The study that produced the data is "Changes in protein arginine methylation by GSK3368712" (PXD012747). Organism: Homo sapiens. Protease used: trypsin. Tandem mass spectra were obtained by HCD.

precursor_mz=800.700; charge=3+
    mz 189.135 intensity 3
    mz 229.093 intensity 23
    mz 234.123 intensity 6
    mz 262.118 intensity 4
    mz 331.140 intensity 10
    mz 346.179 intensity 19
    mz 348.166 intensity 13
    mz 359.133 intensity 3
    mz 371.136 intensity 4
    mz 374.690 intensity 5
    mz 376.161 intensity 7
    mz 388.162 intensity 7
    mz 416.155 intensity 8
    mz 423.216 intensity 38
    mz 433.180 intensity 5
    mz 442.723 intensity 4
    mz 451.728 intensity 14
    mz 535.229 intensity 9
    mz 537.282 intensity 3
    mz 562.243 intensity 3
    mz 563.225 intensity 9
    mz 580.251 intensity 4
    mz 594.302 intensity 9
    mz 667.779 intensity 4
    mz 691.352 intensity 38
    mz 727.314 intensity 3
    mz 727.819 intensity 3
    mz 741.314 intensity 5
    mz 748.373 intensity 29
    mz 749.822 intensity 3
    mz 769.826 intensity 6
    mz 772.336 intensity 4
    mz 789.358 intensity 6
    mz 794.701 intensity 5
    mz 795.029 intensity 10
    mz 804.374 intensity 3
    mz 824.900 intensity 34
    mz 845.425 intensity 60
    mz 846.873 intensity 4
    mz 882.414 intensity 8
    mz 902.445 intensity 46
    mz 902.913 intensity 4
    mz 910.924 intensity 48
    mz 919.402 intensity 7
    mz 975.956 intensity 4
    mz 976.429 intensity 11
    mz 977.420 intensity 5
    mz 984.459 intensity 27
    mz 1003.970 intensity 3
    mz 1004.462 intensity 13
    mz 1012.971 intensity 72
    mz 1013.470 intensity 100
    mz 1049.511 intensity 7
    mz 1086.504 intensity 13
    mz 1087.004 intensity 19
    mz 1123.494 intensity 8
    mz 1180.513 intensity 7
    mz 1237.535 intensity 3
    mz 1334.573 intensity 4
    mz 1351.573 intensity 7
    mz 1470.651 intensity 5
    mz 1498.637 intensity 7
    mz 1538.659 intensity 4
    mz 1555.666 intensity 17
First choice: GGNFGFGDSR(+14.02)GGGGNFGPGPGSNFR(+14.02)
Confidence: 0.80
Alternatives: none found
Neutral mass: 2399.078 Da
Explained peaks:
    mz 189.135 intensity 3 ann y1
    mz 229.093 intensity 23 ann b3
    mz 234.123 intensity 6 ann int(NF-CO)
    mz 262.118 intensity 4 ann int(NF)
    mz 331.140 intensity 10 ann n/a
    mz 346.179 intensity 19 ann y6++
    mz 348.166 intensity 13 ann a4
    mz 359.133 intensity 3 ann b4-NH3
    mz 371.136 intensity 4 ann n/a
    mz 374.690 intensity 5 ann y7++
    mz 376.161 intensity 7 ann b4
    mz 388.162 intensity 7 ann n/a
    mz 416.155 intensity 8 ann b5-NH3
    mz 423.216 intensity 38 ann y8++
    mz 433.180 intensity 5 ann b5
    mz 442.723 intensity 4 ann y9-H2O++
    mz 451.728 intensity 14 ann y9++
    mz 535.229 intensity 9 ann n/a
    mz 537.282 intensity 3 ann y4
    mz 562.243 intensity 3 ann n/a
    mz 563.225 intensity 9 ann b6-NH3
    mz 580.251 intensity 4 ann b6
    mz 594.302 intensity 9 ann y5
    mz 667.779 intensity 4 ann b15-NH3++
    mz 691.352 intensity 38 ann y6
    mz 727.314 intensity 3 ann n/a
    mz 727.819 intensity 3 ann n/a
    mz 741.314 intensity 5 ann b16-NH3++
    mz 748.373 intensity 29 ann y7
    mz 749.822 intensity 3 ann b16++
    mz 769.826 intensity 6 ann b17-NH3++
    mz 772.336 intensity 4 ann n/a
    mz 789.358 intensity 6 ann n/a
    mz 794.701 intensity 5 ann precursor-H2O+++
    mz 795.029 intensity 10 ann precursor-NH3+++
    mz 804.374 intensity 3 ann n/a
    mz 824.900 intensity 34 ann y17++
    mz 845.425 intensity 60 ann y8
    mz 846.873 intensity 4 ann n/a
    mz 882.414 intensity 8 ann y18++
    mz 902.445 intensity 46 ann y9
    mz 902.913 intensity 4 ann n/a
    mz 910.924 intensity 48 ann y19++
    mz 919.402 intensity 7 ann n/a
    mz 975.956 intensity 4 ann n/a
    mz 976.429 intensity 11 ann n/a
    mz 977.420 intensity 5 ann n/a
    mz 984.459 intensity 27 ann y20++
    mz 1003.970 intensity 3 ann y21-H2O++
    mz 1004.462 intensity 13 ann y21-NH3++
    mz 1012.971 intensity 72 ann y21++
    mz 1013.470 intensity 100 ann y21++ 13C
    mz 1049.511 intensity 7 ann y10
    mz 1086.504 intensity 13 ann y22++
    mz 1087.004 intensity 19 ann y22++ 13C
    mz 1123.494 intensity 8 ann b12
    mz 1180.513 intensity 7 ann b13
    mz 1237.535 intensity 3 ann b14
    mz 1334.573 intensity 4 ann n/a
    mz 1351.573 intensity 7 ann b15
    mz 1470.651 intensity 5 ann a16
    mz 1498.637 intensity 7 ann b16
    mz 1538.659 intensity 4 ann n/a
    mz 1555.666 intensity 17 ann b17